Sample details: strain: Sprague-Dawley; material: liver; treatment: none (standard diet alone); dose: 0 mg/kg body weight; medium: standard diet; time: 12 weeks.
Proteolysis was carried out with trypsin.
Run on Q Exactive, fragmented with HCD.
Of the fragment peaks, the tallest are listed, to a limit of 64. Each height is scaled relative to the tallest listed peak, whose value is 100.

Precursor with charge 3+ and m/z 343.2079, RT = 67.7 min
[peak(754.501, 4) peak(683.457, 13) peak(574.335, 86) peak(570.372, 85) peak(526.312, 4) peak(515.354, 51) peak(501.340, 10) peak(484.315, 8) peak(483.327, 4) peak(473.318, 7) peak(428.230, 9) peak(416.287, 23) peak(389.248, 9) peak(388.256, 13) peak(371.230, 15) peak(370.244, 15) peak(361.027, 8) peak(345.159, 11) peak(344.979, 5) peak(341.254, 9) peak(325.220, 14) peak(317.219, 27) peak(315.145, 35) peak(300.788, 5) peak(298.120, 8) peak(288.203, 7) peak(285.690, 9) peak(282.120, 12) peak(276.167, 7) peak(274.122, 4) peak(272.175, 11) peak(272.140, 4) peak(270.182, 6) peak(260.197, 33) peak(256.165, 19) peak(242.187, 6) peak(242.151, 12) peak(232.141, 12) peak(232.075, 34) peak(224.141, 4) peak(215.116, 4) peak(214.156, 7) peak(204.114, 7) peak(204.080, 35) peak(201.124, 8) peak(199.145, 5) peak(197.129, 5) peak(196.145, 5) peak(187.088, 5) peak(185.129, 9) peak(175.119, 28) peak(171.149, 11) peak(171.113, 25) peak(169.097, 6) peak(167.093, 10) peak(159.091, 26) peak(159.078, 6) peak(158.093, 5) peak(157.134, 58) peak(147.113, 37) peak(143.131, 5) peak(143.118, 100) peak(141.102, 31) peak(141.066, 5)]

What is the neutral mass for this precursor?
Evaluating 3 × (m/z − 1.00728) gives 1026.602 Da.

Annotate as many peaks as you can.
175.119 y1 +R; 288.203 y2 +L; 473.318 y3 +K[Carbamidomethyl]; 570.372 y4 +P; 285.690 y4²⁺; 683.457 y5 +I; 754.501 y6 +A; 274.122 b2 +LC[Carbamidomethyl]; 345.159 b3 +A; 158.093 y1-NH3

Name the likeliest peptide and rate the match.
#1 LC[Carbamidomethyl]AIPK[Carbamidomethyl]LR 90%